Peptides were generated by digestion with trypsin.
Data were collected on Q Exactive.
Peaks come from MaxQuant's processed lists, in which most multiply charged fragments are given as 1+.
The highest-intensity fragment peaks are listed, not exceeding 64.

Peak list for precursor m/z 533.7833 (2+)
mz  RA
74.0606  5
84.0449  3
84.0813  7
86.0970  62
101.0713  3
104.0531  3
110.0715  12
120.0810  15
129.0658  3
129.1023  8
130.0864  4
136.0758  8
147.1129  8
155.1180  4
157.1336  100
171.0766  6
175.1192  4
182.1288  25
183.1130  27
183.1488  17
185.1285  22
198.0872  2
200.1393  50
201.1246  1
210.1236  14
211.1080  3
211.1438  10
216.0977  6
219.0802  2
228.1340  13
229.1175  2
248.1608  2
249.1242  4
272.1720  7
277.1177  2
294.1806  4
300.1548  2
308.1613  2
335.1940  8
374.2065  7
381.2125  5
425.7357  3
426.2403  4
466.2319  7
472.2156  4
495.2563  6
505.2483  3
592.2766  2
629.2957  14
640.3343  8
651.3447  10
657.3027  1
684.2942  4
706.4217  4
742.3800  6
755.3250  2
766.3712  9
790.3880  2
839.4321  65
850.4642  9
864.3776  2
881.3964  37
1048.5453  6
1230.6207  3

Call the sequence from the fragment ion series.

The precursor, m/z 533.7833 with charge state 2+, has neutral mass 1065.552 Da.

With water plus a proton (19.018) as the starting point, the y ladder from the C-terminus reads:
y1 147.1129: +128.0951 = K
y2 248.1608: +101.0479 = T
y3 335.1940: +87.0332 = S
y4 466.2319: +131.0379 = M
y5 629.2957: +163.0638 = Y
y6 742.3800: +113.0843 = L/I
y7 839.4321: +97.0521 = P
MH+ exceeds the last y ion by 227.13, corresponding to a gap, perhaps A + R, or L/I + N, or Q + V

Partial sequence: {227.13}PLYMSTK. L = Leu or Ile.

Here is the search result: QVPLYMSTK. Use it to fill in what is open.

QV weighs 227.127, for the gap of 227.13.
Whole peptide: calculated 1065.553 Da, measured 1065.552.

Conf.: 99%
Fragment annotation: 74.0606 imm. T, 84.0449 imm. Q-NH3, 84.0813 imm. K-NH3, 86.0970 imm. L/I, 101.0713 a1, 104.0531 imm. M, 129.1023 y1-H2O, 130.0864 y1-NH3, 136.0758 imm. Y, 147.1129 y1, 200.1393 a2, 210.1236 b2-H2O, 211.1080 b2-NH3, 228.1340 b2, 248.1608 y2, 308.1613 b3-NH3, 335.1940 y3, 374.2065 internal-PLY, 466.2319 y4, 505.2483 internal-PLYM, 592.2766 internal-PLYMS, 629.2957 y5, 742.3800 y6, 839.4321 y7